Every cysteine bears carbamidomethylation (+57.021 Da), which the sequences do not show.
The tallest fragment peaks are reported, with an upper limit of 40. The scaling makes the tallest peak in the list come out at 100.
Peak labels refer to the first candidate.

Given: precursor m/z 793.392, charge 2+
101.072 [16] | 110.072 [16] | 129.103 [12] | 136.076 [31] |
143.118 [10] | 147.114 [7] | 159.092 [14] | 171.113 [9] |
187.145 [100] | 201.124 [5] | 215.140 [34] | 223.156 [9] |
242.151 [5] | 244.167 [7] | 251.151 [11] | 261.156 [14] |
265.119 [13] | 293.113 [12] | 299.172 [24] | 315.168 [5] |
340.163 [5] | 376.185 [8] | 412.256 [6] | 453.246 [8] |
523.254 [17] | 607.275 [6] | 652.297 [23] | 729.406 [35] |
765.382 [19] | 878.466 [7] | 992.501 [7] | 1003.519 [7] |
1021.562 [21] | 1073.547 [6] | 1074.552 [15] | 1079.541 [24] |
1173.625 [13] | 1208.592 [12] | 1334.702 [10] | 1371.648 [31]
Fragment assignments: y(1)+ +K = 147.114, y(2)+ +N = 261.156, y(3)+ +D = 376.185, y(4)+ +F = 523.254, y(5)+ +E = 652.297, y(6)+ +I = 765.382, y(7)+ +L = 878.466, y(8)+ +N = 992.501, y(9)+ +S = 1079.541, y(10)+ +E = 1208.592, y(11)+ +Y = 1371.648, b(2)+ +TI = 215.140, y(1)-H2O+ = 129.103, a(2)+ = 187.145, YE-CO internal = 265.119, YE internal = 293.113, SNL internal = 315.168, immonium Y = 136.076
Leading candidate: TIYESNLIEFDNK (99%)
Theoretical neutral mass: 1584.7672 Da; Intensity explained: 59%; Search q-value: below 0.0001; Residues the ladder does not order: T1-I2

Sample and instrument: The proteins underwent trypsin digestion. Method used for fragmentation: HCD.